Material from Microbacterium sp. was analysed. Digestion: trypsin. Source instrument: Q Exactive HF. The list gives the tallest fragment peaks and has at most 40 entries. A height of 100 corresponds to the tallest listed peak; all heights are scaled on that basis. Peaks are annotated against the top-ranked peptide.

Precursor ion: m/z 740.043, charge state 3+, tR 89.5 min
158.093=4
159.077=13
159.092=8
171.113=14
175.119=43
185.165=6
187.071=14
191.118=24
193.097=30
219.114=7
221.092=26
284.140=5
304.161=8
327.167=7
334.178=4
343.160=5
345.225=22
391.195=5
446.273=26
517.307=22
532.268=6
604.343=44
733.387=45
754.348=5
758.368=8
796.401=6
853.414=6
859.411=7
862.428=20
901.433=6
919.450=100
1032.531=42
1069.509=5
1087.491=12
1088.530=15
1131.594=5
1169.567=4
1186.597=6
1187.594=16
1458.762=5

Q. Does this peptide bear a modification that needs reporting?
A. Modifications to report: none.

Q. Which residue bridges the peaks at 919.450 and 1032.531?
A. Subtraction gives 113.081, which matches the residue mass of leucine or isoleucine (L/I) (113.084).

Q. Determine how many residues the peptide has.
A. Peptide length = 22 residues.

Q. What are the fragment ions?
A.
| m/z | ion |
|---|---|
| 175.119 | y1 |
| 345.225 | y3 |
| 446.273 | y4 |
| 517.307 | y5 |
| 604.343 | y6 |
| 733.387 | y7 |
| 862.428 | y8 |
| 919.450 | y9 |
| 1032.531 | y10 |
| 1131.594 | y11 |
| 221.092 | b2 |
| 334.178 | b3 |
| 391.195 | b4 |
| 1186.597 | b12 |
| 158.093 | y1-NH3 |
| 901.433 | y9-H2O |
| 1069.509 | b11-H2O |
| 193.097 | a2 |
| 159.077 | int TG |
| 171.113 | int IG |
| 187.071 | int GE |
| 284.140 | int PW |
| 327.167 | int PTGA |
| 343.160 | int SPTG |
| 159.092 | W immonium |

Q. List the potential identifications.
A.
- GYIGPWSPTGAVLGEESATGIR (prob. 99%)

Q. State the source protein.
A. Proline--tRNA ligase (proS, A0AAJ5SJN9, Microbacterium maritypicum), residues 343 to 364; the same sequence is also encoded elsewhere (other genes: 1).